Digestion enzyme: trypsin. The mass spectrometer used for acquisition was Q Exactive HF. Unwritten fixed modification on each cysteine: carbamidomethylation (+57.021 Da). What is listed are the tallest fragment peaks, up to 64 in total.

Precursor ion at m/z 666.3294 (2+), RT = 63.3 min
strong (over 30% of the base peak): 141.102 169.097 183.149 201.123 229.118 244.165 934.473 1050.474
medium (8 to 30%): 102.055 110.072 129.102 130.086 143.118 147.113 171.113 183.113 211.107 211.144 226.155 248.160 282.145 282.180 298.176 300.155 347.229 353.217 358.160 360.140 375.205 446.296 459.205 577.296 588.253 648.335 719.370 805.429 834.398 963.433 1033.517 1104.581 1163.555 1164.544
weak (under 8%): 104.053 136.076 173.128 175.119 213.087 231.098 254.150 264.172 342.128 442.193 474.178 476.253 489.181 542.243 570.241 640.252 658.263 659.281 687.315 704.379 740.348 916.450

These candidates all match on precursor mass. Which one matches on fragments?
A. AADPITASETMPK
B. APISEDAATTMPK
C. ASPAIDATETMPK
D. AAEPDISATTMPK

B, i.e. APISEDAATTMPK. Matching the b and y ions to the spectrum gives 4 for A, 13 for B, 4 for C and 6 for D.

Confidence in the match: 99%
Peak identities: 147.113 y1+, 244.165 y2+, 375.205 y3+, 476.253 y4+, 577.296 y5+, 648.335 y6+, 719.370 y7+, 834.398 y8+, 963.433 y9+, 1050.474 y10+, 1163.555 y11+, 169.097 b2+, 282.180 b3+, 129.102 y1-H2O+, 130.086 y1-NH3+, 226.155 y2-H2O+, 264.172 b3-H2O+, 141.102 a2+, 298.176 PIS internal, 542.243 PISED internal, 102.055 imm(E), 104.053 imm(M)